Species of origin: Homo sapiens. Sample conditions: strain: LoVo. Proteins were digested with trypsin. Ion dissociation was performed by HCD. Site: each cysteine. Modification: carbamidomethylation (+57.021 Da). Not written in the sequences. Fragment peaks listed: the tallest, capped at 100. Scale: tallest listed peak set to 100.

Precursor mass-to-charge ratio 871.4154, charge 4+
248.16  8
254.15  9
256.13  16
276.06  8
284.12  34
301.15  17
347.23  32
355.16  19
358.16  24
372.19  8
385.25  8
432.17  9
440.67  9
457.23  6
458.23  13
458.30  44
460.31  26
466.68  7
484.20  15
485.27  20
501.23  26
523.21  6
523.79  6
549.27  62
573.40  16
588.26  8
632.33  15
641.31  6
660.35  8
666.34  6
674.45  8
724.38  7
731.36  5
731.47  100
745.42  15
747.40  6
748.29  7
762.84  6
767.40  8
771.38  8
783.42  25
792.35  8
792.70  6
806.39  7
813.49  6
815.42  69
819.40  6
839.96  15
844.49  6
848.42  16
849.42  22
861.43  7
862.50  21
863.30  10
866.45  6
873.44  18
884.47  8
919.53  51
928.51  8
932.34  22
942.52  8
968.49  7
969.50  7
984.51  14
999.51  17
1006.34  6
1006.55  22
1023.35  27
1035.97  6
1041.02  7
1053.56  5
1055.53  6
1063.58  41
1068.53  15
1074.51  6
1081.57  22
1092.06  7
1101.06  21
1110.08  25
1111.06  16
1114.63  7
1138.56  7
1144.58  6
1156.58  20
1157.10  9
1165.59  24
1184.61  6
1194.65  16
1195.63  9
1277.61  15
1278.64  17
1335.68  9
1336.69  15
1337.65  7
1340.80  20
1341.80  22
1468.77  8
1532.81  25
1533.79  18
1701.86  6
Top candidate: [Carbamyl]-KEAESCDCLQGFQLTHSLGGGTGSGMGTLLLSK (tentative, 50%); else [Carbamyl]-KEAESCDCLQGFQLTHSLGGGTGSGMGTLLISK (tentative, 50%)
Assigned peaks (best match):
* 276.06 = int(CD)
* 284.12 = b2-NH3
* 301.15 = b2
* 347.23 = y3
* 355.16 = b3-NH3
* 372.19 = b3
* 385.25 = int(GTLL)
* 432.17 = b7 2+
* 460.31 = y4
* 484.20 = b4-NH3
* 501.23 = b4
* 573.40 = y5
* 588.26 = b5
* 674.45 = y6
* 731.47 = y7
* 748.29 = b6
* 844.49 = y8-H2O
* 862.50 = y8
* 863.30 = b7
* 919.53 = y9
* 999.51 = y21-NH3 2+
* 1006.34 = b8-NH3
* 1006.55 = y10
* 1023.35 = b8
* 1063.58 = y11
* 1081.57 = y22 2+
* 1101.06 = y23-H2O 2+
* 1110.08 = y23 2+
* 1165.59 = y24-NH3 2+
* 1335.68 = y15